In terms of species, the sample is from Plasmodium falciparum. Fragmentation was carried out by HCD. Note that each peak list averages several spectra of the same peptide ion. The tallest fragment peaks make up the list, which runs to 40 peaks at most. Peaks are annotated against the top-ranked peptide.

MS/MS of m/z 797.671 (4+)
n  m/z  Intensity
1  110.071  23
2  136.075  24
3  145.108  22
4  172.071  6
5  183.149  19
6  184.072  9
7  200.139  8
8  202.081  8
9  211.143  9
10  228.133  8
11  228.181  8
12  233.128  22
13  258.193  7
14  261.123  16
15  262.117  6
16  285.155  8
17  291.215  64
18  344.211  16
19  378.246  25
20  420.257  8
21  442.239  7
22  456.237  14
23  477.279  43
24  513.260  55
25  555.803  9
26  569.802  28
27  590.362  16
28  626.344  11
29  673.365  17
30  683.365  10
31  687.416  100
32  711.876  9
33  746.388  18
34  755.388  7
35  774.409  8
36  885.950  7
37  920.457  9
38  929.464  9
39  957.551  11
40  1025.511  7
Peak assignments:
291.215  y(1) +K[iTRAQ4plex]
420.257  y(2) +E
477.279  y(3) +G
590.362  y(4) +L
687.416  y(5) +P
344.211  y(5)++
957.551  y(8) +GNV
258.193  b(1) +[iTRAQ4plex]-I
673.365  b(5)
774.409  b(6) +T
456.237  b(7)++ +H
1025.511  b(8) +N
513.260  b(8)++
569.802  b(9)++ +I
626.344  b(10)++ +I
683.365  b(11)++ +N
711.876  b(12)++ +G
755.388  b(13)++ +S
885.950  b(15)++ +FN
929.464  b(16)++ +S
746.388  b(13)-H2O++
920.457  b(16)-H2O++
172.071  internal-NG
183.149  internal-PL-CO
184.072  internal-NS-H2O
200.139  internal-NI-CO
202.081  internal-NS
211.143  internal-PL
228.133  internal-NI
233.128  internal-PY-CO
261.123  internal-PY
262.117  internal-FN
285.155  internal-ING
110.071  Imm-H
136.075  Imm-Y
145.108  intact tag
Leading candidate: [iTRAQ4plex]-IVNSDTHNIINGSFNSPYIGNVPLGEK[iTRAQ4plex], probability 0.99
Modifications: an iTRAQ 4-plex tag on the N-terminus and an iTRAQ 4-plex tag on K27 | Elemental formula: C136[13C]6H223N37[15N]2O44 | Calculated mass: 3186.6553 Da | Explained intensity: 93% | Stretches of unproven order: V2-D5, F14-N15, P17-I19, G20-V22